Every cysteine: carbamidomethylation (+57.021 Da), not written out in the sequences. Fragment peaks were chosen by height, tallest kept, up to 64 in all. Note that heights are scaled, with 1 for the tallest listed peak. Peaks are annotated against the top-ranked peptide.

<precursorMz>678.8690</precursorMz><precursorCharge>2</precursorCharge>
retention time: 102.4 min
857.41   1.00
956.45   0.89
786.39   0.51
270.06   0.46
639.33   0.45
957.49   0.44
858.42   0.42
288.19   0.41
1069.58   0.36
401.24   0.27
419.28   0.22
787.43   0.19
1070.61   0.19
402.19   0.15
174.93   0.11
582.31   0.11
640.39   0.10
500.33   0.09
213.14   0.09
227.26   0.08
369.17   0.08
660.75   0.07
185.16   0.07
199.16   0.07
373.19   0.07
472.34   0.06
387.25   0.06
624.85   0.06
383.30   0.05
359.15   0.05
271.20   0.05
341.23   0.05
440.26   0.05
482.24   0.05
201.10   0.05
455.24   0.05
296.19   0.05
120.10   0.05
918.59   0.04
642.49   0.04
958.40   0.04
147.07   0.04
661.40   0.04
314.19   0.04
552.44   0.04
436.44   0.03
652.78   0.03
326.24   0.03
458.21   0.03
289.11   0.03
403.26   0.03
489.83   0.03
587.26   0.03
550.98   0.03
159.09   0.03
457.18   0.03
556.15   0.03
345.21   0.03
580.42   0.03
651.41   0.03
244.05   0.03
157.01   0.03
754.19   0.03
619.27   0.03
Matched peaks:
y(3) 419.28
y(4) 582.31
y(5) 639.33
y(6) 786.39
y(7) 857.41
y(8) 956.45
y(9) 1069.58
b(3) 288.19
b(4) 401.24
b(5) 500.33
b(3)-H2O 270.06
b(4)-H2O 383.30
b(5)-H2O 482.24
a(2) 147.07
a(4) 373.19
a(5) 472.34
b(2) or y(1) 174.93
imm(F) 120.10
y(5) M+1 640.39
y(6) M+1 787.43
y(7) M+1 858.42
y(8) M+1 957.49
y(9) M+1 1070.61
Proposed peptide: SSIIVAFGYPFR
Assignment confidence: 99%
Lower-ranked matches: -
Chemical formula: C66H97N15O16 | Monoisotopic mass: 1355.7238 Da | Precursor mass error: -0.2 ppm | Intensity explained: 78% | From protein: Synaptophysin-like protein 2 (SYPL2, Q5VXT5) | Position in protein: 74-85 | Species: Homo sapiens | Observed mass: 1355.723 Da

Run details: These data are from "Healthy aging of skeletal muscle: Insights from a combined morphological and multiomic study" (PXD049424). The sample comes from Homo sapiens. Sample details: material: skeletal muscle biopsy; clinical group: healthy (no neuromuscular disorder); extract: whole tissue protein lysate, tryptic digest. The sample was digested using trypsin. Tandem mass spectra were obtained on Orbitrap Fusion Lumos by means of HCD fragmentation. Fragment tolerance: 0.5 m/z.